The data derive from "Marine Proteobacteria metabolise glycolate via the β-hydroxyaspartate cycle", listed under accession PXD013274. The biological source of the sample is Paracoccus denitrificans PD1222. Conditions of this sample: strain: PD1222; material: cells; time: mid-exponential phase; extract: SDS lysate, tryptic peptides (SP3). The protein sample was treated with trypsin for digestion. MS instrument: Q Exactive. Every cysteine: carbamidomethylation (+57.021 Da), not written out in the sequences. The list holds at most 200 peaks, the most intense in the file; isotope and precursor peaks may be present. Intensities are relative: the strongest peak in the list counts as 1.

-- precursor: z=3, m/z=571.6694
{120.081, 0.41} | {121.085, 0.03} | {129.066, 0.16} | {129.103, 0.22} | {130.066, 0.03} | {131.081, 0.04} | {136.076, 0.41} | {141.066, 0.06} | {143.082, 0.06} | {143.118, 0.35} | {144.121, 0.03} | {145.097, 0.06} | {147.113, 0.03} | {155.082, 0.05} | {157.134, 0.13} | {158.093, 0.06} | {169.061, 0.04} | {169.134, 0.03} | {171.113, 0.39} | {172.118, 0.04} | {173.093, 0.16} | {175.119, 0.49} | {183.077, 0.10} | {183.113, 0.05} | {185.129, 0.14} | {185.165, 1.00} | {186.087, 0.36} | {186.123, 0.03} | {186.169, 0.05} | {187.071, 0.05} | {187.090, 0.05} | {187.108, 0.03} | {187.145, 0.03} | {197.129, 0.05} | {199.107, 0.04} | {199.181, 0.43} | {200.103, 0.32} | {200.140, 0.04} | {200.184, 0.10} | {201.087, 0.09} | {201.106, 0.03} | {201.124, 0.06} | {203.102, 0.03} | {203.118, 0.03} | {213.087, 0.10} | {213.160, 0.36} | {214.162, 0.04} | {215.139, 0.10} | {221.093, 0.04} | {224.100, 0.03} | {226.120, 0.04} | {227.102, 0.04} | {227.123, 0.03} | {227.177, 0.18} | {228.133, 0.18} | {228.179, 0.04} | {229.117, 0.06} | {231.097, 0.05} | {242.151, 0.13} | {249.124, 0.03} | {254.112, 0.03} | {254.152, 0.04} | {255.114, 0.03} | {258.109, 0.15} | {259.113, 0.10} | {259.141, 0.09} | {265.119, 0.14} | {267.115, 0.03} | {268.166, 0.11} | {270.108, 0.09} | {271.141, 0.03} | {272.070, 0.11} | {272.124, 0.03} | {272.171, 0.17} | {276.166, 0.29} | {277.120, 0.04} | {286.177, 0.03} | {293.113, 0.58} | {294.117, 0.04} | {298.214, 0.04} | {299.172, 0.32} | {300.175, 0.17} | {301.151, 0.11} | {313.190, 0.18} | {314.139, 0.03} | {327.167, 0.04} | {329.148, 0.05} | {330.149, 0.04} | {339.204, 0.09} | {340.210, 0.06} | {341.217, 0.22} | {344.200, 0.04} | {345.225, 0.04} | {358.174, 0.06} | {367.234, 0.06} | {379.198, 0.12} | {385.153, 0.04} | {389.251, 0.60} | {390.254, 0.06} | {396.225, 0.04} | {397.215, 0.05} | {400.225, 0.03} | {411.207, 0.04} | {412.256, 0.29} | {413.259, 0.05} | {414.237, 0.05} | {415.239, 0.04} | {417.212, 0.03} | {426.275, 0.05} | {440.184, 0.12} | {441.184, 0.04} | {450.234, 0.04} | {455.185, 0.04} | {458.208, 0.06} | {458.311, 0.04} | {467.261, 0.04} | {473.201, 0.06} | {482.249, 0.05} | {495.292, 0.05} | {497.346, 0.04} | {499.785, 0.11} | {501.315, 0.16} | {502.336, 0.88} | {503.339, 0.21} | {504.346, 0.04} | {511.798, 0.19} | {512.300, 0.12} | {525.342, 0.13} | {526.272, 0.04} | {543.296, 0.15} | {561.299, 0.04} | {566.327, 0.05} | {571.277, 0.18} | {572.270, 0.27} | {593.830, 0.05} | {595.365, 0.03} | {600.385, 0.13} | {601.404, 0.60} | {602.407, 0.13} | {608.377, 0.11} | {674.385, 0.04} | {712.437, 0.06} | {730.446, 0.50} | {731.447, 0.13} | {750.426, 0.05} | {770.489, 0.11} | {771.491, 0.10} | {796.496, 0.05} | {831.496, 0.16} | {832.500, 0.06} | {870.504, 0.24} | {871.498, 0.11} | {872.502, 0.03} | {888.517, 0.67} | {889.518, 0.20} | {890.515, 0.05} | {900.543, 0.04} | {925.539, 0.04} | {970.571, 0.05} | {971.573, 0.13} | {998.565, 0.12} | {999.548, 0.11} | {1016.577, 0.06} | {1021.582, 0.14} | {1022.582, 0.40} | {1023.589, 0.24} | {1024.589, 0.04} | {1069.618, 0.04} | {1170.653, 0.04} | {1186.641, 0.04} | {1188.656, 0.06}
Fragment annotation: y1 (175.119) | y2 (276.166) | y3 (389.251) | y4 (502.336) | y5 (601.404) | y6 (730.446) | y7 (831.496) | y8 (888.517) | y9 (1016.577) | y11 (1188.656) | b2 (213.160) | b3 (341.217) | b4 (412.256) | b5 (525.342) | y1-NH3 (158.093) | y2-NH3 (259.141) | y3-H2O 2+ (186.123) | y6-H2O (712.437) | y8-H2O (870.504) | y9-H2O (998.565) | y9-NH3 (999.548) | y9-H2O 2+ (499.785) | y11-H2O (1170.653) | b6-H2O (608.377) | a2 (185.165) | a5 (497.346) | internal-TA-CO (145.097) | internal-TA-H2O (155.082) | internal-AL-CO (157.134) | internal-TA (173.093) | internal-AL (185.129) | internal-QG (186.087) | internal-LT-CO (187.145) | internal-LT-H2O (197.129) | internal-LL-CO (199.181) | internal-QA (200.103) | internal-VQ-CO (200.140) | internal-EV-CO (201.124) | internal-TE-CO (203.102) | internal-TE-H2O (213.087) | internal-LT (215.139) | internal-LL (227.177) | internal-VQ (228.133) | internal-EV (229.117) | internal-TE (231.097) | internal-ALT-H2O (268.166) | internal-ALT (286.177) | internal-VQA (299.172) | internal-TAQ (301.151) | internal-QAL (313.190) | internal-TAQG (358.174) | internal-QALT (414.237) | a2 13C (186.169) | internal-LL-CO 13C (200.184) | b2 13C (214.162) | internal-LL 13C (228.179) | y3 13C (390.254) | b4 13C (413.259) | y4 13C (503.339) | y4 13C2 (504.346) | y5 13C (602.407) | y6 13C (731.447) | y7 13C (832.500) | y8 13C (889.518) | y8 13C2 (890.515)
Sequences that fit:
1) LVQALTAQGTEVLLTR | 99%
Elemental formula: C75H133N21O24; Calculated monoisotopic mass: 1711.9832 Da; Precursor mass error: +1.8 ppm; Matched intensity: 56%; Bonds covered: 13 of 15; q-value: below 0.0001; Observed mass: 1711.986 Da; Residues whose order the peaks leave open: L1-V2, T6-A7
Likely also present: VAAEGLVGVAVR/2 at m/z 570.84, with b2 (171.113) | b3 (242.151) | y3 (345.225) | y5 (501.315) | y6 (600.385) | y8 (770.489) | y10 (970.571)